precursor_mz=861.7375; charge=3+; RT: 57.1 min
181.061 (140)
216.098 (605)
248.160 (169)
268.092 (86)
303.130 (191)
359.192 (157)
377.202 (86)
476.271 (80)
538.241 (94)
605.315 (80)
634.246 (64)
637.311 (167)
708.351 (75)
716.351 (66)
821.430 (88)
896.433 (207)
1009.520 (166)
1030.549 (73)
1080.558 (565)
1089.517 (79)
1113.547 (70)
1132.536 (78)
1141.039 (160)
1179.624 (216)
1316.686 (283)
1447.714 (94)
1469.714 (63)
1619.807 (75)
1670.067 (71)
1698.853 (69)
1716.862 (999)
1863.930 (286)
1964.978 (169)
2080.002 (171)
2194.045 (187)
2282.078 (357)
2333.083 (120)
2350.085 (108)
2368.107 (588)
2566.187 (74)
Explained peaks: {"248.160": "y2", "377.202": "y3", "476.271": "y4", "605.315": "y5", "896.433": "y7", "1009.520": "y8", "1080.558": "y9", "1179.624": "y10", "1316.686": "y11", "1447.714": "y12", "1619.807": "y14", "1716.862": "y15", "1863.930": "y16", "1964.978": "y17", "2080.002": "y18", "2194.045": "y19", "1141.039": "y20^2+", "2368.107": "y21", "216.098": "b2", "303.130": "b3", "359.192": "y3-18", "716.351": "y6-17", "1698.853": "y15-18", "1132.536": "y20-17^2+", "2350.085": "y21-18", "538.241": "internal PTAMH", "637.311": "internal PTAMHV"}
Suggested sequence: SQSSNDTFPTAMHVALYQEVETK
Est. probability: 99%
Chemical formula: C111H171N29O40S
Share of listed intensity explained: 82%
Backbone bonds with an ion: 18 of 22
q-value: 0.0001
Protein match: Fumarate hydratase class II (fumC, P64172)
Measured neutral mass: 2582.191 Da

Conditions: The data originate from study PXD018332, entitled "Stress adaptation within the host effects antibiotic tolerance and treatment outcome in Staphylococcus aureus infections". This sample is of Staphylococcus aureus origin. Sample details: extract: insoluble protein fraction, trypsin digest. Protease used: trypsin. The instrument used was Q Exactive.